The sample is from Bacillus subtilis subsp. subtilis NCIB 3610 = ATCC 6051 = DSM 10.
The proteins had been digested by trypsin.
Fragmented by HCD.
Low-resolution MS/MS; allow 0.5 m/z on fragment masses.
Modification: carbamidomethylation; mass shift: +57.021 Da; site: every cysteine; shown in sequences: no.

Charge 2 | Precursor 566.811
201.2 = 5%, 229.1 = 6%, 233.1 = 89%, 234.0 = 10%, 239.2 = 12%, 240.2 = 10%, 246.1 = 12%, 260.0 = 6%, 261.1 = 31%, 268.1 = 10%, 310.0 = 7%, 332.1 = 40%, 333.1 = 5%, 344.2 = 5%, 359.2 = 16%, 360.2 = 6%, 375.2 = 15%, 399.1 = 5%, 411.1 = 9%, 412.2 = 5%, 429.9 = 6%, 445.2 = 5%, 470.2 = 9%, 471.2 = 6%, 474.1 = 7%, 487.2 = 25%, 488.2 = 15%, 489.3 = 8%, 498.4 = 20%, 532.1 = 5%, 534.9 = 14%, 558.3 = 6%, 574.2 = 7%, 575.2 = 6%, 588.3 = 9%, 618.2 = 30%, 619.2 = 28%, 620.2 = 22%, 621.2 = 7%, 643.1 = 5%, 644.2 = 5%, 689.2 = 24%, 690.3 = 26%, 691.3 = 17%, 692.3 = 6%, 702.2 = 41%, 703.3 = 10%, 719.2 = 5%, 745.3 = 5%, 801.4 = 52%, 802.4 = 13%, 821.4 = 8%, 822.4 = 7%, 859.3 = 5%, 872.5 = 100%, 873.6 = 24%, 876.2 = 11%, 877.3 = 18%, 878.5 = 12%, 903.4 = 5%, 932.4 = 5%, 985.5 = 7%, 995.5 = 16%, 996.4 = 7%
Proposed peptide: M(+15.99)IAVNNVSLR
Reliability: 99%
Not ruled out: none in contention
Molecular formula: C47H85N15O15S; Intensity explained: 44%; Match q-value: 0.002; Organism: Bacillus subtilis; Measured neutral mass: 1131.607 Da
Fragment assignments: 375.2 -> y3+ | 588.3 -> y5+ | 702.2 -> y6+ | 801.4 -> y7+ | 872.5 -> y8+ | 985.5 -> y9+ | 261.1 -> b2+ | 332.1 -> b3+ | 233.1 -> a2+ | 703.3 -> y6+ isotope | 802.4 -> y7+ isotope | 873.6 -> y8+ isotope